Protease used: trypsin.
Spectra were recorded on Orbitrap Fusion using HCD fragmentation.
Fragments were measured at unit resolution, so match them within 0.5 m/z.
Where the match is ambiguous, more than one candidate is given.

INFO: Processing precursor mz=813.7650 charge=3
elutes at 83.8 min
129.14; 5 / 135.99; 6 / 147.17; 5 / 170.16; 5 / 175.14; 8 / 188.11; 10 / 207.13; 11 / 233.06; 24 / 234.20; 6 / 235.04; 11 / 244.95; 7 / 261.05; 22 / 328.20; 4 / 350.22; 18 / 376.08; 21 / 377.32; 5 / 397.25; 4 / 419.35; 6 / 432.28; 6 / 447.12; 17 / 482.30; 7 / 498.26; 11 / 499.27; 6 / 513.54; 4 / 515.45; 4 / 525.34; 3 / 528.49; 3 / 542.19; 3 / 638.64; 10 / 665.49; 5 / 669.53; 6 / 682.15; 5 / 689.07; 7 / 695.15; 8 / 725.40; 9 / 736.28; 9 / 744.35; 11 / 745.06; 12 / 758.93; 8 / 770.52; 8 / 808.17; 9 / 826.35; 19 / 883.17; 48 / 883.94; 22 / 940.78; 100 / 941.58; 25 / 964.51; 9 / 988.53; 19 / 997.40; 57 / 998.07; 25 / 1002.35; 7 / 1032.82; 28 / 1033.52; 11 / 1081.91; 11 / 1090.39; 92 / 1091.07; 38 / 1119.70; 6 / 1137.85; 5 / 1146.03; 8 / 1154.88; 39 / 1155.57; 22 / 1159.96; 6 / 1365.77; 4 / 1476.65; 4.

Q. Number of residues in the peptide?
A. The peptide is 21 residues long.

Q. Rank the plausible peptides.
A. MEDALDNYVIRGVTHNIPLLR
How sure: confident

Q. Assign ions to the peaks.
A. 135.99: immonium Y | 175.14: y(1) | 233.06: a(2) | 261.05: b(2) | 376.08: b(3) | 447.12: b(4) | 482.30: y(8)++ | 498.26: y(4) | 542.19: b(5)-H2O | 638.64: y(11)++ | 695.15: y(12)++ | 725.40: y(6) | 744.35: y(13)++ | 808.17: parent-H2O+++ | 826.35: y(14)++ | 883.17: y(15)++ | 940.78: y(16)++ | 988.53: y(17)-NH3++ or y(17)-H2O++ | 997.40: y(17)++ | 1032.82: y(18)++ | 1033.52: b(9)-H2O | 1090.39: y(19)++ | 1119.70: y(10) | 1154.88: y(20)++ | 1476.65: b(13)

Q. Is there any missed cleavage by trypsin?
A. The enzyme failed to cut after R11, giving a count of 1.

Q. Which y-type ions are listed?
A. y1, y4, y6, y8, y10, y11, y12, y13, y14, y15, y16, y17, y18, y19 and y20.